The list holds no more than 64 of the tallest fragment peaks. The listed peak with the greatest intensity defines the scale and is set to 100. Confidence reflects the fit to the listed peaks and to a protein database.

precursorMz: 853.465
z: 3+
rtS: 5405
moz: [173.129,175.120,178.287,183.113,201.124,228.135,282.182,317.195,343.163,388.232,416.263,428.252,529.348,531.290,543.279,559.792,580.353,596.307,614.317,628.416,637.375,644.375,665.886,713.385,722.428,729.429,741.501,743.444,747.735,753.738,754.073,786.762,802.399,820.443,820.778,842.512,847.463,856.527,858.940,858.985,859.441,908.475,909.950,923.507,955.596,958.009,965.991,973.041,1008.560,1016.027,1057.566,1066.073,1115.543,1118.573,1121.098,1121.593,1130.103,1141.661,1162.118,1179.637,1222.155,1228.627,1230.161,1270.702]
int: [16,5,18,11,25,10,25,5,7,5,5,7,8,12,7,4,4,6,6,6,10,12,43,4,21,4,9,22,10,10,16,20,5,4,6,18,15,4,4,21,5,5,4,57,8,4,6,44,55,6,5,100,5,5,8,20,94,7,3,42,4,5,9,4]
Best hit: LVKDYLDGVDVAEGELVVLE[Methyl]NVR
Assignment confidence: uncertain
Measured neutral mass: 2557.373 Da
Fragment matches: [(175.120, "y1"), (388.232, "y3"), (531.290, "y4"), (644.375, "y5"), (743.444, "y6"), (842.512, "y7"), (955.596, "y8"), (1141.661, "y10"), (1270.702, "y11"), (847.463, "b7"), (1118.573, "b10"), (559.792, "b10^2"), (802.399, "b15^2"), (858.940, "b16^2"), (908.475, "b17^2"), (958.009, "b18^2"), (859.441, "b16^2 M+1")]

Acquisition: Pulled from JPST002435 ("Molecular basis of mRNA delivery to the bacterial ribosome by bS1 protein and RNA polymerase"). The sample is from Escherichia coli. Experimental condition: fraction: peptide SEC fraction 7. The protease here was trypsin. Mass spectrometer Orbitrap Fusion Lumos, fragmentation HCD.